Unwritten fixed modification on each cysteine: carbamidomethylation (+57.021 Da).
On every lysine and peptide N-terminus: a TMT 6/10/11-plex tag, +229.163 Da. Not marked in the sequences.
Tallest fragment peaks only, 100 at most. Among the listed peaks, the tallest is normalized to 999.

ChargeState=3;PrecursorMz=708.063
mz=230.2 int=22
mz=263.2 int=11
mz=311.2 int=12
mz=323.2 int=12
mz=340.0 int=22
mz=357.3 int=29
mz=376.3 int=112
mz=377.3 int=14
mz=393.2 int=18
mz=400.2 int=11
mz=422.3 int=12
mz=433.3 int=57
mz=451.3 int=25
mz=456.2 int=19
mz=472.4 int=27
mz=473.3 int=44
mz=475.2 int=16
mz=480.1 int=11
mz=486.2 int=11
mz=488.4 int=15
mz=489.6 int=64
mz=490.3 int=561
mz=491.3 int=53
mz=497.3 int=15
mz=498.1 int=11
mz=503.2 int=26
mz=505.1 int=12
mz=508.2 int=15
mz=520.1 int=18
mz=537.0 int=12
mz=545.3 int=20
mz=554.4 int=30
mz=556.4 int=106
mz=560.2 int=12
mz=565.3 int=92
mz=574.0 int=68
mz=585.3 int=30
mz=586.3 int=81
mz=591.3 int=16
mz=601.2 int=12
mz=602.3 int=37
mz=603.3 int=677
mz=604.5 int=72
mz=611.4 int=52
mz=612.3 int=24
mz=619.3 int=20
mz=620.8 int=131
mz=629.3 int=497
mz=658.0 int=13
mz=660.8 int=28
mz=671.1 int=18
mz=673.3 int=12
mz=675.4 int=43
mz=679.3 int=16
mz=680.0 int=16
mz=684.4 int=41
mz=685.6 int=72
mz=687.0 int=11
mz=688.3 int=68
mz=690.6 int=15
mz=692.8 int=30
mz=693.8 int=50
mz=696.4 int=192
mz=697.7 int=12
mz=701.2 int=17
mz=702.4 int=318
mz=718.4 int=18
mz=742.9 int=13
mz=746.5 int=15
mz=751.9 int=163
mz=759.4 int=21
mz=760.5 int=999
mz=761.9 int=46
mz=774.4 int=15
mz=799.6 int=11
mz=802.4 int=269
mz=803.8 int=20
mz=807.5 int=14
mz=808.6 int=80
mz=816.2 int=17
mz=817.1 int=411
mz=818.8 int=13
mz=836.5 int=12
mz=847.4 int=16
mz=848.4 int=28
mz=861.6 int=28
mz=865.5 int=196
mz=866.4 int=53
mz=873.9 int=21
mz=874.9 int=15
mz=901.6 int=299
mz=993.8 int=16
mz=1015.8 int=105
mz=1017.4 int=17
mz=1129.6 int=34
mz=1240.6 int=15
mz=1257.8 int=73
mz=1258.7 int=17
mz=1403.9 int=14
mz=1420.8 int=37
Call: YYFVVNNQYVINK
ID confidence: firm, 99%
Mods: only the fixed ones | Bond coverage: 9 of 12 | From protein: Protein YIF1 (PAPYR_3944, A0ABQ8UNL5) | Location: 91-103 | Order not fixed by the main ion series: Y1-V4
Assignments:
y1	376.3
y1 isotope	377.3
y5^2+	433.3
y2-18	472.4
y2-17	473.3
y2	490.3
y2 isotope	491.3
y7^2+	554.4
b2 or b7-18^2+	556.4
b7^2+	565.3
y3-18	585.3
y3-17	586.3
y3	603.3
y3 isotope	604.5
y8^2+	611.4
b8-18^2+ or b8-17^2+	620.8
b8^2+	629.3
y9^2+	660.8
a3	675.4
y4-18	684.4
y4	702.4
b10^2+	760.5
b4	802.4
b11^2+	817.1
y5 or y12^2+	865.5
b12^2+	873.9
b5	901.6
b6	1015.8
b7	1129.6
b8	1257.8
b8 isotope	1258.7
b9	1420.8

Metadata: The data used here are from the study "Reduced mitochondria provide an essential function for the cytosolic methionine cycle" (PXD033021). This one is from Paratrimastix pyriformis. Digestion enzyme: trypsin. Acquired on Orbitrap Fusion with CID. Expect fragment mass errors of up to 0.5 m/z.